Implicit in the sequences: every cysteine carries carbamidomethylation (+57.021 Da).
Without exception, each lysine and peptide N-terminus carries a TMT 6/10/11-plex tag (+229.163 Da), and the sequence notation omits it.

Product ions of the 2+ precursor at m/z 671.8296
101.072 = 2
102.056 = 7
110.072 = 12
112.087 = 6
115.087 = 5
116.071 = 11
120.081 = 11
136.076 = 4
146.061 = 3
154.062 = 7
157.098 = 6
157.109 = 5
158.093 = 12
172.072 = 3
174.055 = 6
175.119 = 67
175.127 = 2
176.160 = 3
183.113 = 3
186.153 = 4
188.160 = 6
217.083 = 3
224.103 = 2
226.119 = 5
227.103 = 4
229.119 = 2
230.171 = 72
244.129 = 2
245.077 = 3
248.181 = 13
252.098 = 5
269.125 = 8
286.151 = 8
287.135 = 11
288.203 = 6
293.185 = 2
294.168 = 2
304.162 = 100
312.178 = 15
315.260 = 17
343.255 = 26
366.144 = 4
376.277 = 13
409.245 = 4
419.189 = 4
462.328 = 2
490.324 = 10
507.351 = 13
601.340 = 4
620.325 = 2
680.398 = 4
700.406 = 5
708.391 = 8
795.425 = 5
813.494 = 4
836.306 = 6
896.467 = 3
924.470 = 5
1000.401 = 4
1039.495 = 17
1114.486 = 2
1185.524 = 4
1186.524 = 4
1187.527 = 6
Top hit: LFW[+31.9898]SEDER
Confidence: fairly confident
Close rivals: none
Mods: dioxidation on W3; Elemental formula: C57[13C]4H88N13[15N]O20; Monoisotopic mass: 1341.6404 Da; Explained intensity: 67%; Cleavages seen: 7 of 7; Protein match: Phenylalanine--tRNA ligase, mitochondrial (Fars2, Q99M01); Position in protein: 331-338; Order taken from the database: none
Matched peaks: imm E = 102.06 | imm R-NH3 = 112.09 | imm F = 120.08 | y1-H2O = 157.11 | y1-NH3 = 158.09 | y1 = 175.12 | internal SE = 217.08 | whole tag = 230.17 | internal ED = 245.08 | y2-H2O = 286.15 | y2-NH3 = 287.14 | y2 = 304.16 | a1 = 315.26 | b1 = 343.26 | internal FW[+31.9898] = 366.14 | y3 = 419.19 | a2 = 462.33 | b2 = 490.32 | a3 = 680.40 | b3 = 708.39 | b4 = 795.43 | y6-NH3 = 836.31 | a5 = 896.47 | b5 = 924.47 | y7 = 1000.40 | b6 = 1039.50

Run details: The sample was obtained from Mus musculus. Sample conditions: strain: C57BL/6 background; material: tibialis anterior muscle; health: mixed: healthy and Duchenne muscular dystrophy models; time: 80 weeks of age; multiplexed genotypes: wild type, mdx, mdx52 (3 mice each); fraction: IEF fraction 27. Digestion was done with trypsin. Peptides were fragmented with HCD and the spectra were recorded on Q Exactive.